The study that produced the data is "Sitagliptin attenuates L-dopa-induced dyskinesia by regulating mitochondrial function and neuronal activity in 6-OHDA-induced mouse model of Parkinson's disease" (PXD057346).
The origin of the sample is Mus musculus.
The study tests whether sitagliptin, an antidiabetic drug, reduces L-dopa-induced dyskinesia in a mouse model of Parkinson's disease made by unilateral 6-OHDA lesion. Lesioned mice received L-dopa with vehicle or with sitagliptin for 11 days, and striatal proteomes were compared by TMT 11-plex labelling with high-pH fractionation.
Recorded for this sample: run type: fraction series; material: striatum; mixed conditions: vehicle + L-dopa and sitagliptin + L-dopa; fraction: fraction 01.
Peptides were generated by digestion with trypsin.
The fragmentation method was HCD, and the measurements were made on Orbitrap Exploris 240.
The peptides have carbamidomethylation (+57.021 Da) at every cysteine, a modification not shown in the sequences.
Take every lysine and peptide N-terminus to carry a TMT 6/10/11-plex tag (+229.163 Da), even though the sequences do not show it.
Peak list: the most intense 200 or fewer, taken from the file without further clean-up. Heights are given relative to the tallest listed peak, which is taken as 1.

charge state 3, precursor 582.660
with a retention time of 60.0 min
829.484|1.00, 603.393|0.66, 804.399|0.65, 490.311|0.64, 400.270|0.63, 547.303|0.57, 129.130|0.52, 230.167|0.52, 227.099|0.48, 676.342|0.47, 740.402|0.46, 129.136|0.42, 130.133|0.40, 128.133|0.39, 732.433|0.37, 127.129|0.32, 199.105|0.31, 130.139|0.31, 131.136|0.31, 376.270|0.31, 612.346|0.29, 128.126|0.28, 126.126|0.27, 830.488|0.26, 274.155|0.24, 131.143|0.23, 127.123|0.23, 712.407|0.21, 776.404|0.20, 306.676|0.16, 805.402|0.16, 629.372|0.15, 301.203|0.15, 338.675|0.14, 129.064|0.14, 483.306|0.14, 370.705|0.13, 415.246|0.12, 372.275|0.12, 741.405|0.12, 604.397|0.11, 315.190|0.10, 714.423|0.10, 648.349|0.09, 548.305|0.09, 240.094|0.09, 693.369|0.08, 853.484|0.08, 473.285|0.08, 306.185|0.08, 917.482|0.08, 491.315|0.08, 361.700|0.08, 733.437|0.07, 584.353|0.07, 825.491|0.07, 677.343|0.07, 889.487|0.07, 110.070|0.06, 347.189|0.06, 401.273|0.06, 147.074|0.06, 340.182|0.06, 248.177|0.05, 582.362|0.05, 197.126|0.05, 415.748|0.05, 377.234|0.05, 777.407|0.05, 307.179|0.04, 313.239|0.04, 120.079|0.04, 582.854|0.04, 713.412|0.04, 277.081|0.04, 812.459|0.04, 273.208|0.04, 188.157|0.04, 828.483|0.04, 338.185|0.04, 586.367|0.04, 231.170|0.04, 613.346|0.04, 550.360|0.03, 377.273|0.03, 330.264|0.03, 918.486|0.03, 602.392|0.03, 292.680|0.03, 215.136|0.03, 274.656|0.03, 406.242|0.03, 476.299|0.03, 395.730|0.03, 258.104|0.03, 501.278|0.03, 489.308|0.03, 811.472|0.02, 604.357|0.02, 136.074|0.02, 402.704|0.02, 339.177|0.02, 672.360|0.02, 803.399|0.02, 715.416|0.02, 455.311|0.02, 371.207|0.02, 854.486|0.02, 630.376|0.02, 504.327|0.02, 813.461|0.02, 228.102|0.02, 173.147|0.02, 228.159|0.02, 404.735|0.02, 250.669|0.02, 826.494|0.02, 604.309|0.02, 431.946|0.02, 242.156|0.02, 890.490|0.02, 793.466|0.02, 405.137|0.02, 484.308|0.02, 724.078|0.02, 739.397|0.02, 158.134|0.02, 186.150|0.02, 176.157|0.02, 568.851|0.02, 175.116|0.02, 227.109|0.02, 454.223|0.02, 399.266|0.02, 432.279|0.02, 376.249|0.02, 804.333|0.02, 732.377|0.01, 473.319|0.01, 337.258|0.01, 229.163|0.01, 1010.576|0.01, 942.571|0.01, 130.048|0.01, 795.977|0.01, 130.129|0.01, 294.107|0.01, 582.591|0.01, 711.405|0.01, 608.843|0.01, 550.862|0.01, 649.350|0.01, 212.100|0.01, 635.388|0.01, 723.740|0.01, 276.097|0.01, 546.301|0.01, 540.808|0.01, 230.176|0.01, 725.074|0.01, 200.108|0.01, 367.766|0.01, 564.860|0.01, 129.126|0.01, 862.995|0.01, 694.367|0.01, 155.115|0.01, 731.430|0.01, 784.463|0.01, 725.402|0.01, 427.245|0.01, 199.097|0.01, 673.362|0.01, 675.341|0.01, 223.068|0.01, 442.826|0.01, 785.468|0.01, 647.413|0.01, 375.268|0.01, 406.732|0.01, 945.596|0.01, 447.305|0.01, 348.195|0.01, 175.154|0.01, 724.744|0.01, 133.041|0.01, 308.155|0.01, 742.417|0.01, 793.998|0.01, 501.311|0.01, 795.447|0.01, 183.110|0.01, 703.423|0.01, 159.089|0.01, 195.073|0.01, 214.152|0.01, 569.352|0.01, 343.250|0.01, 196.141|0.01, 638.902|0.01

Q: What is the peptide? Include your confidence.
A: AVM[+15.9949]EQIPEINK
Confidence in the match: near certain

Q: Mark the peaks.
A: 829.484 -> y(5), 603.393 -> y(3), 804.399 -> b(5), 490.311 -> y(2), 400.270 -> b(2), 547.303 -> b(3), 129.130 -> reporter, 230.167 -> intact tag, 227.099 -> internal PE, 676.342 -> b(4), 740.402 -> b(5)-CH4SO, 129.136 -> reporter, 130.133 -> reporter, 128.133 -> reporter, 732.433 -> y(4), 127.129 -> reporter, 199.105 -> internal PE-CO, 130.139 -> reporter, 131.136 -> reporter, 376.270 -> y(1), 612.346 -> b(4)-CH4SO, 128.126 -> reporter, 126.126 -> reporter, 830.488 -> y(5) iso1, 131.143 -> reporter, 127.123 -> reporter, 776.404 -> a(5), 805.402 -> b(5) iso1, 301.203 -> b(1), 483.306 -> b(3)-CH4SO, 415.246 -> y(5) 2+, 372.275 -> a(2), 741.405 -> b(5)-CH4SO iso1, 604.397 -> y(3) iso1, 714.423 -> y(4)-H2O, 648.349 -> a(4), 548.305 -> b(3) iso1, 240.094 -> internal EQ-H2O, 853.484 -> b(6)-CH4SO, 473.285 -> y(2)-NH3, 917.482 -> b(6), 491.315 -> y(2) iso1, 733.437 -> y(4) iso1, 677.343 -> b(4) iso1, 889.487 -> a(6), 401.273 -> b(2) iso1, 340.182 -> internal IPE, 415.748 -> y(5) 2+ iso1, 777.407 -> a(5) iso1, 277.081 -> internal M[+15.9949]E, 812.459 -> y(5)-NH3, 273.208 -> a(1), 586.367 -> y(3)-NH3, 231.170 -> intact tag iso1, 613.346 -> b(4)-CH4SO iso1, 377.273 -> y(1) iso1, 918.486 -> b(6) iso1, 406.242 -> y(5)-H2O 2+, 258.104 -> internal EQ, 811.472 -> y(5)-H2O, 854.486 -> b(6)-CH4SO iso1, 813.461 -> y(5)-NH3 iso1, 228.102 -> internal PE iso1, 890.490 -> a(6) iso1, 405.137 -> internal M[+15.9949]EQ, 484.308 -> b(3)-CH4SO iso1, 454.223 -> internal PEIN, 942.571 -> y(6), 130.129 -> reporter, 649.350 -> a(4) iso1, 200.108 -> internal PE-CO iso1, 129.126 -> reporter, 406.732 -> y(5)-NH3 2+

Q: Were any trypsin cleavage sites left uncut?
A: Zero.

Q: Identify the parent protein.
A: Exportin-5 (Xpo5, Q924C1), residues 1113 to 1123.

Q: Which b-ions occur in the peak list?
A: b1, b2, b3, b4, b5 and b6.

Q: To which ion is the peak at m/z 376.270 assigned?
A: m/z 376.270 corresponds to y(1), i.e. the last residue (K), charge 1+.